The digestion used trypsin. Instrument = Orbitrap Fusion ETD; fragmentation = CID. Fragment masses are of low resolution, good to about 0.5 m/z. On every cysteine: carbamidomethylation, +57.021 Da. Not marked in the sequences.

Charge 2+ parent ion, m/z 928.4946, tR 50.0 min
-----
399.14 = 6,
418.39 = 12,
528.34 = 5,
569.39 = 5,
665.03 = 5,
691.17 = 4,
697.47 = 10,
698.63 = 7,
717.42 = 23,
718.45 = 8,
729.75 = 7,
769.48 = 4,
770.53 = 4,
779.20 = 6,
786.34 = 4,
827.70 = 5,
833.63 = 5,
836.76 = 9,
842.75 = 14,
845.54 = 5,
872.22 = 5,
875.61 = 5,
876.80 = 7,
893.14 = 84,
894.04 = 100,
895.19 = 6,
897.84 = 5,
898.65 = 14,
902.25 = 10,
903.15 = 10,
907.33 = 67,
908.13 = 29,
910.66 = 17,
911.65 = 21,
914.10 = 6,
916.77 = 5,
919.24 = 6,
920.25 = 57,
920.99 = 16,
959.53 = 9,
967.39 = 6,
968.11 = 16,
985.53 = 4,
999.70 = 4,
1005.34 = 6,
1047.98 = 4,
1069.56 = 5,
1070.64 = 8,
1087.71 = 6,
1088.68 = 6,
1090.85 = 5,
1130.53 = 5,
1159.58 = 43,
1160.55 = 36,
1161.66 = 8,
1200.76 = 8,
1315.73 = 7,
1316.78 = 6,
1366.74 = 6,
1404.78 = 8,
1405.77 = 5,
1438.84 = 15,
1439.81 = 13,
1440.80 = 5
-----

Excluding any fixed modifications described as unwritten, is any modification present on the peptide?
Yes, the peptide bears carbamylation on the N-terminus.

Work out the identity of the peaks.
y4 418.39
y7 +PSD 717.42
y8 +K 845.54
y9 +N 959.53
y10 +Q 1087.71
y11 +L 1200.76
y12 2+ +Q 665.03
y15 2+ +LIE 842.75
b4 528.34
b6 +QL 769.48
b12 1438.84
y10-H2O 1069.56
y10-NH3 1070.64
y7 isotope 718.45

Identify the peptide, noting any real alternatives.
* [Carbamyl]-ELIEQLQNKPSDLGTK (90%)